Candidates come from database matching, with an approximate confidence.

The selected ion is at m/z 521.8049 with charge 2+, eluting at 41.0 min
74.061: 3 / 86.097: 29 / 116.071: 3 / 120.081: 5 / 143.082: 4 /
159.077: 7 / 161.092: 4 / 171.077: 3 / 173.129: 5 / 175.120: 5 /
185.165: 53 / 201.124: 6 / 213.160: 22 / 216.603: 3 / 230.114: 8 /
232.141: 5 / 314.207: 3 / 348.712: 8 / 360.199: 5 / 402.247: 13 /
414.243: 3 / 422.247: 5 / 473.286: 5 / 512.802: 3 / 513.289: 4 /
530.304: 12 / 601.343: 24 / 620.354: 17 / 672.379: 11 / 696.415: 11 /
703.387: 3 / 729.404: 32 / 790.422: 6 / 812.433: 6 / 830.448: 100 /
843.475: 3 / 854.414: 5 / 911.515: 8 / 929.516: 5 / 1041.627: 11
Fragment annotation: 830.448 y9, 185.165 a2, 729.404 y8, 86.097 imm(L/I), 601.343 y6, 213.160 b2, 402.247 y4, 530.304 y5, 672.379 y7, 911.515 y10-H2O, 230.114 internal TGA, 159.077 internal TG, 201.124 internal VT, 812.433 y9-H2O, 173.129 internal VT-CO, 232.141 y2, 929.516 y10, 175.120 y1, 513.289 precursor-NH3++, 143.082 internal AA, 314.207 b3, 512.802 precursor-H2O++, 74.061 imm(T)
Sequence: LVTGAAQGIGR, probability 99%
Mods: none; Molecular formula: C44H79N15O14; Intensity explained: 79%; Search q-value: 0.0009; Protein's organism: Homo sapiens; Neutral mass: 1041.595 Da

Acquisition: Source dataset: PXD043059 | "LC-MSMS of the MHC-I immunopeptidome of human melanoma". The analysed material came from Homo sapiens. Sample conditions: extract: MHC class I immunoprecipitated peptides. Protease digestion: not performed. Acquisition instrument: orbitrap.